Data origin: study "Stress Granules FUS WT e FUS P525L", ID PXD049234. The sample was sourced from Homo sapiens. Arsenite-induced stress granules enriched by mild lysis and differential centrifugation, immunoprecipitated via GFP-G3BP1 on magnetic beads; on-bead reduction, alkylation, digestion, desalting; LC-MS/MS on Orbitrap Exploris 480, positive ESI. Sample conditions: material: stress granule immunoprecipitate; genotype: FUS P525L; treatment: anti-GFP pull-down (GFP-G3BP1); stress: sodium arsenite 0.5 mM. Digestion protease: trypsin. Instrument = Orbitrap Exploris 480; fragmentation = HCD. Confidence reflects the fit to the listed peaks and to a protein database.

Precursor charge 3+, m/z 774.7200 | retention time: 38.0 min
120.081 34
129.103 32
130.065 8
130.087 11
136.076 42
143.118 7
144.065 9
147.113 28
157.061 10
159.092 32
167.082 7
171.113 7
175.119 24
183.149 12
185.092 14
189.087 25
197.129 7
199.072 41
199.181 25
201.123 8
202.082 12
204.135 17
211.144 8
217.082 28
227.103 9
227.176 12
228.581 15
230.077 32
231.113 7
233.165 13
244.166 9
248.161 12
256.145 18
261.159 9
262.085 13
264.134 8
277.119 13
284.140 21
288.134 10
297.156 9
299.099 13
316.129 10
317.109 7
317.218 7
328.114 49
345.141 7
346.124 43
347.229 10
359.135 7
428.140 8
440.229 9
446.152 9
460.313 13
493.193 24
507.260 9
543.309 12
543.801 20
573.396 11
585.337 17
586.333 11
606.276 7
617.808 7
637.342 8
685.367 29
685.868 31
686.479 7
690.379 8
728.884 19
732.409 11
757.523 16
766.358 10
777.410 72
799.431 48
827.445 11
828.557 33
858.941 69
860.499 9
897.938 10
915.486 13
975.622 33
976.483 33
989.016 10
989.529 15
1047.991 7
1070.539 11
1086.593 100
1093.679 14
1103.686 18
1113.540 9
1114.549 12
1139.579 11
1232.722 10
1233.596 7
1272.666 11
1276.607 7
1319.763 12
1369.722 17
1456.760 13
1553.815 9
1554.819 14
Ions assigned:
- 120.081: immonium F
- 136.076: immonium Y
- 159.092: immonium W
- 167.082: PS-H2O internal
- 175.119: y1
- 185.092: PS internal
- 189.087: a2
- 199.072: b2-H2O
- 217.082: b2
- 227.103: PE internal
- 233.165: FI-CO internal
- 256.145: PW-CO internal
- 261.159: FI internal
- 277.119: EF internal
- 284.140: PW internal
- 328.114: b3-H2O
- 346.124: b3
- 493.193: b4
- 543.801: y9^2
- 585.337: y5
- 606.276: b5
- 685.367: y11^2
- 685.868: y11^2 isotope
- 728.884: y12^2
- 732.409: y6
- 777.410: y13^2
- 858.941: y14^2
- 860.499: y7
- 915.486: y15^2
- 989.016: y16^2
- 1086.593: y9
- 1272.666: y10
- 1369.722: y11
- 1456.760: y12
- 1553.815: y13
- 1554.819: y13 isotope
Peptide: DTEFIYPSPWPEKFPAIER
Confidence in the match: confident, 99%
Calculated monoisotopic mass: 2321.1368 Da; Mass error: +0.6 ppm; Backbone bonds with an ion: 13 of 18; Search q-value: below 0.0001; Order not shown by the fragments: D1-T2, P11-E12, P15-E18